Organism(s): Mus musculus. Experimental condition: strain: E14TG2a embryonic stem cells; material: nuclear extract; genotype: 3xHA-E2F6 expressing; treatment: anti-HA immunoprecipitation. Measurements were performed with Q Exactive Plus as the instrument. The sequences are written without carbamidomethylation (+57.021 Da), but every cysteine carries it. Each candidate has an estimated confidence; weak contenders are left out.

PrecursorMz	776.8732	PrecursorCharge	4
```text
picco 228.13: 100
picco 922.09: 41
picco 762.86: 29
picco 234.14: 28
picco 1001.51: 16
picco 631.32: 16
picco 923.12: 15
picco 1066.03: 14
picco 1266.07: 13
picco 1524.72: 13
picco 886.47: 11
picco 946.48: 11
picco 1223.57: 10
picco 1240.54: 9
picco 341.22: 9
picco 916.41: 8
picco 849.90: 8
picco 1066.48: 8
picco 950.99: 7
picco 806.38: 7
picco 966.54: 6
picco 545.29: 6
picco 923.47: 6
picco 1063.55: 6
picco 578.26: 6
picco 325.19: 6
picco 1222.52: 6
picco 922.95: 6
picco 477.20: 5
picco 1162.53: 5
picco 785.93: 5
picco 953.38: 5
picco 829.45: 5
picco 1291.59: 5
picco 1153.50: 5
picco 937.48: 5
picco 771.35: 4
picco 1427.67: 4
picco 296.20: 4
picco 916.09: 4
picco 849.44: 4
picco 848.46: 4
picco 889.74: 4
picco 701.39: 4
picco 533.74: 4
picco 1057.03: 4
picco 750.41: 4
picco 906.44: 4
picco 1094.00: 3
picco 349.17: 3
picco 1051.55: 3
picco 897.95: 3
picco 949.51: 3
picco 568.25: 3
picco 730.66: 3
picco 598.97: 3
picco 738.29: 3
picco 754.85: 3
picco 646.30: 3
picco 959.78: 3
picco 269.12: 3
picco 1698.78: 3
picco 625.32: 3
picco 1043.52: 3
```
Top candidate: INIPGNTAHCSQLSSPGFCNTFRPVDSK
Estimated probability: 99%
Molecular formula: C132H206N40O43S2
Calculated mass: 3103.4604 Da
Share of listed intensity explained: 56%
Protein match: PHD and RING finger domain-containing protein 1 (Phrf1, A6H619)
Location: 779-806
Order not fixed by the main ion series: I1-N2, G5-A8, C10-Q12, G17-F18, P24-V25, S27-K28
Labelled peaks: y2 (234.14), y3 (349.17), y5 (545.29), y6 (701.39), y7 (848.46), y8 (949.51), y9 (1063.55), y10 (1223.57), y12 (1427.67), y13 (1524.72), y13++ (762.86), y14++ (806.38), y15 (1698.78), y15++ (849.90), y16++ (906.44), y19++ (1094.00), y20++ (1162.53), y24+++ (889.74), y25+++ (922.09), y26+++ (959.78), b2 (228.13), b3 (341.22), PGN internal (269.12), NIP internal (325.19), PGNTAH internal (578.26)